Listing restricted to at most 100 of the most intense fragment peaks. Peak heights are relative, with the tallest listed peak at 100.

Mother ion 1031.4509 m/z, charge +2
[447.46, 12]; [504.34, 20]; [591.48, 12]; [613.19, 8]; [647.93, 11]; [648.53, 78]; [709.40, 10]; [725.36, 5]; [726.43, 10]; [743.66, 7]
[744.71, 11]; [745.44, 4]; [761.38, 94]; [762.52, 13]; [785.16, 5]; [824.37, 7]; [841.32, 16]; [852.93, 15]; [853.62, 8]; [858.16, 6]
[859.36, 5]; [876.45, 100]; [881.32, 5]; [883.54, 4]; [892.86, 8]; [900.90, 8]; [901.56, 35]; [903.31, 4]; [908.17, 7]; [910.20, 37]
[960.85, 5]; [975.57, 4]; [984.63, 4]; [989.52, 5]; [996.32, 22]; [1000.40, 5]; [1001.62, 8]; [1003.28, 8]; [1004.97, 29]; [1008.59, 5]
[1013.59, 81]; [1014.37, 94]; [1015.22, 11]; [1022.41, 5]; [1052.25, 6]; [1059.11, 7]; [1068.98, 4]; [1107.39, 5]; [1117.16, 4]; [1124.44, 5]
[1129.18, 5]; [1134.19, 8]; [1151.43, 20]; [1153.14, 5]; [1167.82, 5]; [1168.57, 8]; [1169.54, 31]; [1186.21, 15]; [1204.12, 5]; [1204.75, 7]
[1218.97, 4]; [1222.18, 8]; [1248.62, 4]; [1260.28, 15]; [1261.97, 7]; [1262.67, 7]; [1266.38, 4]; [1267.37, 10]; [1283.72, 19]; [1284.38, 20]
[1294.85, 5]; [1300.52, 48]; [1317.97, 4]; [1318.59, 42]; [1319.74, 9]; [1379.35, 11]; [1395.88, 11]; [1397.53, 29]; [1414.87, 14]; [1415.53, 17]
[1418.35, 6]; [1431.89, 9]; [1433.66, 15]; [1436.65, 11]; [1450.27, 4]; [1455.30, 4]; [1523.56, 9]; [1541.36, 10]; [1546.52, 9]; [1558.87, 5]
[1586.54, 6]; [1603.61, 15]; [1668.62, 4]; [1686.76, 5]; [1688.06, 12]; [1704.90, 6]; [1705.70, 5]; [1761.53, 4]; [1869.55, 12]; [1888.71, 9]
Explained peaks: 447.46: y5, 504.34: y6, 591.48: y7, 648.53: y8, 761.38: y9, 876.45: y10, 975.57: y11, 1204.75: y14, 1318.59: y16, 1546.52: y18, 1603.61: y19, 1704.90: y20, 852.93: y20++, 910.20: y21++, 1003.28: y22++, 1686.76: y20-H2O, 613.19: b6-NH3, 726.43: b7-H2O, 841.32: b9-NH3, 1168.57: b13-H2O, 1169.54: b13-NH3, 1284.38: b14-NH3, 1397.53: b15-NH3, 1022.41: parent-H2O++, 762.52: y9 isotope, 1319.74: y16 isotope
Putative peptide: GWNTGNNGGGN[Deamidated]GVDLGSGSGGAR
Conf.: 75%
Not ruled out: GWNTGNN[Deamidated]GGGNGVDLGSGSGGAR (prob. 15%)
Species: Nephila pilipes
Neutral mass: 2060.887 Da

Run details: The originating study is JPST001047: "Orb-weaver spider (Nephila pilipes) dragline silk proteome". Organism of origin: Nephila pilipes. Conditions of this sample: material: dragline silk. enzyme=trypsin. Acquisition instrument: LTQ Orbitrap. Fragments were measured at unit resolution, so match them within 0.5 m/z.